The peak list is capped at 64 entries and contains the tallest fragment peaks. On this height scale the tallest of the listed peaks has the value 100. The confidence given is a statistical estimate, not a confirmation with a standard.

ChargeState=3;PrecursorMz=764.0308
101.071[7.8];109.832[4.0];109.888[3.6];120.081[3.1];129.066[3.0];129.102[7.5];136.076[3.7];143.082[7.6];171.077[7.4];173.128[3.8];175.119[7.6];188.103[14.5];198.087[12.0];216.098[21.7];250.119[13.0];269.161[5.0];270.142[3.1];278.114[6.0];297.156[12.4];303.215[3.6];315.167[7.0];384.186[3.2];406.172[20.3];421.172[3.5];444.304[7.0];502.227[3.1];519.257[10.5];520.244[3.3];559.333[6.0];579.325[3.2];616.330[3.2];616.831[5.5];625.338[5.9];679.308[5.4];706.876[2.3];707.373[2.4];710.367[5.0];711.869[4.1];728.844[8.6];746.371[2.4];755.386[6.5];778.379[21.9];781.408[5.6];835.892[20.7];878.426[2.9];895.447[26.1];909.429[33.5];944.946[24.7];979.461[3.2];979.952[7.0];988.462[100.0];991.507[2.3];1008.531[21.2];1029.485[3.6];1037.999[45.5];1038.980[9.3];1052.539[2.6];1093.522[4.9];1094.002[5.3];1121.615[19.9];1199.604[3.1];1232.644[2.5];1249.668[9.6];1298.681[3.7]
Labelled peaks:
m/z 175.119: y_1
m/z 444.304: y_3
m/z 559.333: y_4
m/z 679.308: y_10(2+)
m/z 728.844: y_11(2+)
m/z 778.379: y_12(2+)
m/z 835.892: y_13(2+)
m/z 909.429: y_14(2+)
m/z 944.946: y_15(2+)
m/z 988.462: y_16(2+)
m/z 1037.999: y_17(2+)
m/z 216.098: b_2
m/z 315.167: b_3
m/z 979.461: y_16-18(2+)
m/z 979.952: y_16-17(2+)
m/z 198.087: b_2-18
m/z 297.156: b_3-18
m/z 384.186: b_4-18
m/z 188.103: a_2
m/z 250.119: int NY-28
m/z 278.114: int NY
m/z 421.172: int SAFD
m/z 120.081: imm. F
m/z 136.076: imm. Y
ID: NTVSAFDVVNNYEYN[+0.9840]DLRR [0.55] or NTVSAFDVVNN[+0.9840]YEYNDLRR [0.20] or NTVSAFDVVN[+0.9840]NYEYNDLRR [0.20]
Protein match: Ribosomal RNA small subunit methyltransferase H (rsmH, F0RDS6); Protein positions: 126-144; Protein's organism: Cellulophaga lytica

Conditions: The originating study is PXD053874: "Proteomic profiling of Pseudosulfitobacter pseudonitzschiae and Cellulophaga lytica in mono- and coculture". The study covers Cellulophaga lytica and Pseudosulfitobacter pseudonitzschiae. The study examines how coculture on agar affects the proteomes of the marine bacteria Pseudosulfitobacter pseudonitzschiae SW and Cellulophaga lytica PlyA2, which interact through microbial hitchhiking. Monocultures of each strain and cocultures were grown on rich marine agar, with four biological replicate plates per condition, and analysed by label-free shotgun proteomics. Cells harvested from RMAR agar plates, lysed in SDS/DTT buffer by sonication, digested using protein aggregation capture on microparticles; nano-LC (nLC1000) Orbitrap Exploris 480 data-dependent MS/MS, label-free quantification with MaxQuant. Conditions of this sample: material: cells from agar colonies; medium: RMAR agar (1.2% agar). The proteins were cleaved with trypsin. Mass spectrometer: Orbitrap Exploris 480. Fragmentation method: HCD.